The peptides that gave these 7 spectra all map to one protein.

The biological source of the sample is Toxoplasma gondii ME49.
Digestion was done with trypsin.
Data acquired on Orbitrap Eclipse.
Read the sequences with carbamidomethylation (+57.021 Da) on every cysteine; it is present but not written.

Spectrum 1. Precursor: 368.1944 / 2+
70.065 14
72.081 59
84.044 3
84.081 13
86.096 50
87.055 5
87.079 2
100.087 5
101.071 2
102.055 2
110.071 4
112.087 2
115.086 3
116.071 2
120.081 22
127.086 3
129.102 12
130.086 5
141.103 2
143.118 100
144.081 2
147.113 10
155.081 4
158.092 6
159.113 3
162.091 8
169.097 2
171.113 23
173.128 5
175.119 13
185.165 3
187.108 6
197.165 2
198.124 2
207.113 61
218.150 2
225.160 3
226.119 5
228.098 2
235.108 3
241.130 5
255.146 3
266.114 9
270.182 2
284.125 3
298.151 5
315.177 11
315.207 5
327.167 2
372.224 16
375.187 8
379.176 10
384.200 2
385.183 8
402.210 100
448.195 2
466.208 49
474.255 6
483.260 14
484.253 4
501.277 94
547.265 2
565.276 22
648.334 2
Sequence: GLVSGM[Oxidation]R [98%]
Fragment ions: y1 175.12, y3 379.18, y4 466.21, y5 565.28, b2 171.11, b3 270.18, y1-NH3 158.09, y3-CH4SO 315.18, y4-CH4SO 402.21, y4-H2O 448.20, y5-CH4SO 501.28, y5-H2O 547.27, a2 143.12, immonium V 72.08, immonium L/I 86.10, immonium R-NH3 112.09

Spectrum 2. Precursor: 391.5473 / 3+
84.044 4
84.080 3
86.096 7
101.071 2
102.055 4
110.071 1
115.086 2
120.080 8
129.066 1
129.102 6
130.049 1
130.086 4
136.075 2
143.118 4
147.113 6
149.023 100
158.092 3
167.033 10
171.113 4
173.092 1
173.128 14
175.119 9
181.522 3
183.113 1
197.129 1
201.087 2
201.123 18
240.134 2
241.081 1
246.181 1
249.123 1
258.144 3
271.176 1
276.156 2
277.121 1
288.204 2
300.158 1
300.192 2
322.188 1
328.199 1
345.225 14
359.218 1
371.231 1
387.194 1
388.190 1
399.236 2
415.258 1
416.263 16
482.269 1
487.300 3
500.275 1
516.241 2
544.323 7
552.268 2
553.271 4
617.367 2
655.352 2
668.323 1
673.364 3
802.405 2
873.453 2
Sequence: TVVAEEGAAGLR [99%]
Fragment ions: y1 175.12, y2 288.20, y3 345.23, y4 416.26, y5 487.30, y6 544.32, y7 673.36, y8 802.41, y9 873.45, b2 201.12, b3 300.19, b4 371.23, b5 500.28, y1-NH3 158.09, y2-NH3 271.18, y3-NH3 328.20, y4-NH3 399.24, y7-H2O 655.35, b2-H2O 183.11, b5-H2O 482.27, b7-H2O 668.32, a2 173.13, internal-VAE 300.16, immonium E-H2O 84.04, immonium L/I 86.10, immonium E 102.06

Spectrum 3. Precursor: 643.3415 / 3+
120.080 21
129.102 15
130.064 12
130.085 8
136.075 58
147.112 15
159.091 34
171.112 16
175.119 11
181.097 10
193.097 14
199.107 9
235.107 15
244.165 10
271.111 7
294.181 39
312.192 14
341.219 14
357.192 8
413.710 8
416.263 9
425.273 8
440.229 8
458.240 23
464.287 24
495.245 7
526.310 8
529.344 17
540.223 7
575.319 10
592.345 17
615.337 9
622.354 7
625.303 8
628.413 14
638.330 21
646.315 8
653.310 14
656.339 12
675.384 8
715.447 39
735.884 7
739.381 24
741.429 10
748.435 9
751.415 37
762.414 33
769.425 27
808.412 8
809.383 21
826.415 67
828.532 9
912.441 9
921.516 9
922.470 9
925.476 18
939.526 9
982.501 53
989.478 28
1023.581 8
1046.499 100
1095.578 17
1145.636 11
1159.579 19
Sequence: LGWTPTLLGYSM[Oxidation]QGLFK [99%]
Fragment ions: y1 147.11, y2 294.18, y4 464.29, y5 592.35, y6 739.38, y7 826.42, y7++ 413.71, y8 989.48, y8++ 495.25, y9 1046.50, y10 1159.58, y13++ 735.88, b2 171.11, b3 357.19, b4 458.24, b6 656.34, b7 769.43, b9 939.53, y1-H2O 129.10, y1-NH3 130.09, y5-NH3 575.32, y6-CH4SO 675.38, y7-CH4SO 762.41, y7-NH3 809.38, y8-CH4SO 925.48, y9-CH4SO 982.50, y10-CH4SO 1095.58, b4-H2O 440.23, b6-H2O 638.33, b7-H2O 751.42, b9-H2O 921.52, a7 741.43, internal-TP-H2O 181.10, internal-TP 199.11, internal-PTL 312.19, internal-PTLL 425.27, immonium F 120.08, immonium Y 136.08, immonium W 159.09
Probably co-isolated: TSPDAVLSAEEISVLLQR (3+, m/z 643.35): y1 175.12, y3 416.26, y4 529.34, y5 628.41, y6 715.45, y7 828.53

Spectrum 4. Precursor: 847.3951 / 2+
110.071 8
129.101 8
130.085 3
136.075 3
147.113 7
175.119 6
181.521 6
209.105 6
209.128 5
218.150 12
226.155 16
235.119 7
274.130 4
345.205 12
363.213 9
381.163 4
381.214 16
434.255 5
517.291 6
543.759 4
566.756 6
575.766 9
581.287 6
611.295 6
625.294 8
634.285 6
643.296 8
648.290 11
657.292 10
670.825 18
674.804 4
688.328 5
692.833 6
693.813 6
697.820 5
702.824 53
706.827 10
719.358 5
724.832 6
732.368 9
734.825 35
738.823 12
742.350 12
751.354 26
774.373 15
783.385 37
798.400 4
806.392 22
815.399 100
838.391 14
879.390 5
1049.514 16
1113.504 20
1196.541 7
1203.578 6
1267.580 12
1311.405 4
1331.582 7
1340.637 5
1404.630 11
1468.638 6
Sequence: KPHAM[Oxidation]PHTM[Oxidation]SYYAK [95%]
Fragment ions: y1 147.11, y2 218.15, y3 381.21, y7 879.39, y9 1113.50, y11 1331.58, y12 1468.64, y12++ 734.83, b2 226.16, b3 363.21, b4 434.26, b5 581.29, b7 815.40, b10++ 575.77, b11++ 657.29, b12++ 738.82, y1-H2O 129.10, y1-NH3 130.09, y10-CH4SO 1196.54, y11-CH4SO 1267.58, y12-CH4SO 1404.63, y12-CH4SO++ 702.82, b2-NH3 209.13, b3-H2O 345.21, b5-CH4SO 517.29, b10-H2O++ 566.76, b11-H2O++ 648.29, p-H2O++ 838.39, internal-HA 209.11, internal-PH 235.12, immonium H 110.07, immonium Y 136.08

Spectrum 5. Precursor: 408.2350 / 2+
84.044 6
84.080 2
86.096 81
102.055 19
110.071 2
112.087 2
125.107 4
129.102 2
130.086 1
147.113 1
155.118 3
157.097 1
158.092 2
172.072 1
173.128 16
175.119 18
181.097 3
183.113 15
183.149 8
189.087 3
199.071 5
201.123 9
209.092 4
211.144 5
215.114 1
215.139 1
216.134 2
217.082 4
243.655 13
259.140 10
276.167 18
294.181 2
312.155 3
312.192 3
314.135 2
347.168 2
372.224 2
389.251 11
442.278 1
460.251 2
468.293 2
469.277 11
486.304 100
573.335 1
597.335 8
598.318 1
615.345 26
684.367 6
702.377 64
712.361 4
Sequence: LSEPITR [99%]
Fragment ions: y1 175.12, y2 276.17, y3 389.25, y4 486.30, y4++ 243.66, y5 615.35, y6 702.38, b2 201.12, y1-NH3 158.09, y2-NH3 259.14, y3-NH3 372.22, y4-H2O 468.29, y4-NH3 469.28, y5-H2O 597.34, y5-NH3 598.32, y6-H2O 684.37, b2-H2O 183.11, b3-H2O 312.16, a2 173.13, internal-PI-CO 183.15, internal-SE-CO 189.09, internal-SE-H2O 199.07, internal-PI 211.14, internal-IT 215.14, internal-SE 217.08, internal-PIT-H2O 294.18, internal-PIT 312.19, internal-SEP 314.14, immonium E-H2O 84.04, immonium L/I 86.10, immonium E 102.06, immonium R-NH3 112.09

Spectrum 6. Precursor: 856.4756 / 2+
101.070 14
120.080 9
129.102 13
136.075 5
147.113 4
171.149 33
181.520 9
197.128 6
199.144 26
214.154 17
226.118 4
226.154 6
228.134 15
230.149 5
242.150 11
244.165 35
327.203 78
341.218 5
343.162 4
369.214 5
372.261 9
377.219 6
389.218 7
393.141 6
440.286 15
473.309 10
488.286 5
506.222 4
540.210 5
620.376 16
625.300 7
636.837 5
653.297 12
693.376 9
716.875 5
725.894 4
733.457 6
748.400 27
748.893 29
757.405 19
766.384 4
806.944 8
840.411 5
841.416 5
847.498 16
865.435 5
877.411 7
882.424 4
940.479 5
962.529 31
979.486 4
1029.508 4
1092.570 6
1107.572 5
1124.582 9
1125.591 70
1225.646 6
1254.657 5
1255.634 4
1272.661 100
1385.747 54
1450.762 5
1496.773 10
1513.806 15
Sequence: VVQLFYDNIFTKPK [99%]
Fragment ions: y1 147.11, y2 244.17, y3 372.26, y4 473.31, y5 620.38, y6 733.46, y7 847.50, y8 962.53, y9 1125.59, y10 1272.66, y10++ 636.84, y11 1385.75, y11++ 693.38, y12 1513.81, y12++ 757.41, y13++ 806.94, b2 199.14, b3 327.20, b4 440.29, b8 979.49, b9 1092.57, y1-H2O 129.10, y2-H2O 226.15, y9-H2O 1107.57, y10-H2O 1254.66, y10-NH3 1255.63, y12-NH3 1496.77, y12-H2O++ 748.40, y12-NH3++ 748.89, b12-H2O 1450.76, b12-H2O++ 725.89, a2 171.15, internal-QL-CO 214.15, internal-VQ 228.13, internal-TK 230.15, internal-QL 242.15, internal-VQL 341.22, internal-DNI 343.16, internal-FTK 377.22, internal-QLF 389.22, internal-YDN 393.14, internal-VQLF 488.29, internal-YDNI 506.22, internal-FYDN 540.21, immonium Q 101.07, immonium F 120.08, immonium Y 136.08

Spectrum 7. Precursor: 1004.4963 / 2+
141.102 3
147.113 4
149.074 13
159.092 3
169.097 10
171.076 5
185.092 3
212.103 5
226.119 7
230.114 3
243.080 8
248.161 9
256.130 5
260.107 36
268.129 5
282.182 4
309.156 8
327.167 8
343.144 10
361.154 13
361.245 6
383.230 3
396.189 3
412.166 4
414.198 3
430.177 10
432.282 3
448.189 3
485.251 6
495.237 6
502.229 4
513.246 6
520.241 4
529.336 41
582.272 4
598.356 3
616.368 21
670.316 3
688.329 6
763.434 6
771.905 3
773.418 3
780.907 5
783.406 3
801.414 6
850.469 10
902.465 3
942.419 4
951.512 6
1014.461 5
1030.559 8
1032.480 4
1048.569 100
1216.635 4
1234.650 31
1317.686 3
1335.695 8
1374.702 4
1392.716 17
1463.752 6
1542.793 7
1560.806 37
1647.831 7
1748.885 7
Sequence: MQTSPAGTWPTSFSPALTK [99%]
Fragment ions: y1 147.11, y2 248.16, y3 361.25, y4 432.28, y5 529.34, y6 616.37, y7 763.43, y8 850.47, y9 951.51, y10 1048.57, y11 1234.65, y12 1335.70, y13 1392.72, y14 1463.75, y15 1560.81, y15++ 780.91, y16 1647.83, y17 1748.89, b2 260.11, b3 361.15, b4 448.19, y6-H2O 598.36, y10-H2O 1030.56, y11-H2O 1216.64, y12-H2O 1317.69, y13-H2O 1374.70, y15-H2O 1542.79, y15-H2O++ 771.91, b2-NH3 243.08, b3-H2O 343.14, b4-H2O 430.18, b9-H2O 942.42, internal-PA-CO 141.10, internal-PA 169.10, internal-SP 185.09, internal-QT-H2O 212.10, internal-PAG 226.12, internal-QT 230.11, internal-SPA 256.13, internal-PAL 282.18, internal-PAGT 327.17, internal-PALT 383.23, internal-QTSP 414.20, internal-PAGTW 513.25, internal-PTSFS 520.24, immonium W 159.09

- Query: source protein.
  Phosphate carrier, putative (TGME49_278990, A0A125YTR3).

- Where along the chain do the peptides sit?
  LSEPITR (168-174), KPHAMPHTMSYYAK (175-188), GLVSGMR (223-229), TVVAEEGAAGLR (230-241), LGWTPTLLGYSMQGLFK (242-258), MQTSPAGTWPTSFSPALTK (311-329), VVQLFYDNIFTKPK (365-378).

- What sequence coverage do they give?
  The peptides include 90 of the 479 residues of the protein (19%).